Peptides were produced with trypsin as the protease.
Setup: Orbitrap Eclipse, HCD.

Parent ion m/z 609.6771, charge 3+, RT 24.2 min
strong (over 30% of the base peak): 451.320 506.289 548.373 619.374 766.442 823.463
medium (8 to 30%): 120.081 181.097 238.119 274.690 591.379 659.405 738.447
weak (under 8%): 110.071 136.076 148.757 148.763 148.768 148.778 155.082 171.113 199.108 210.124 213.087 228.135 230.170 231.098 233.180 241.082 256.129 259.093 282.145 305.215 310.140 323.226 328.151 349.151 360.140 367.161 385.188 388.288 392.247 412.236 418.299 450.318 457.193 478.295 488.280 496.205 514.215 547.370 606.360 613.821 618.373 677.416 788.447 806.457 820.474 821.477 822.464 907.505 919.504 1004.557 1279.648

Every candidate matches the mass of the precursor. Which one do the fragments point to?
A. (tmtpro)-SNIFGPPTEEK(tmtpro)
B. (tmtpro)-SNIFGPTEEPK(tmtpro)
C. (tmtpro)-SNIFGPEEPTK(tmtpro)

It is B, (tmtpro)-SNIFGPTEEPK(tmtpro). Matched b and y ion counts: 8 for A, 13 for B and 8 for C.

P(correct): 99%
Annotation: 451.320 = y1, 548.373 = y2, 274.690 = y2^2+, 677.416 = y3, 806.457 = y4, 907.505 = y5, 1004.557 = y6, 392.247 = b1, 506.289 = b2, 619.374 = b3, 766.442 = b4, 823.463 = b5, 1279.648 = b9, 659.405 = y3-H2O, 788.447 = y4-H2O, 488.280 = b2-H2O, 478.295 = a2, 591.379 = a3, 738.447 = a4, 155.082 = internal GP, 171.113 = internal PT-CO, 181.097 = internal PT-H2O, 199.108 = internal PT, 213.087 = internal TE-H2O, 228.135 = internal NI, 231.098 = internal TE, 238.119 = internal GPT-H2O, 241.082 = internal EE-H2O, 256.129 = internal GPT, 259.093 = internal EE, 310.140 = internal PTE-H2O, 328.151 = internal PTE, 360.140 = internal TEE, 457.193 = internal PTEE, 120.081 = immonium F, 305.215 = whole tag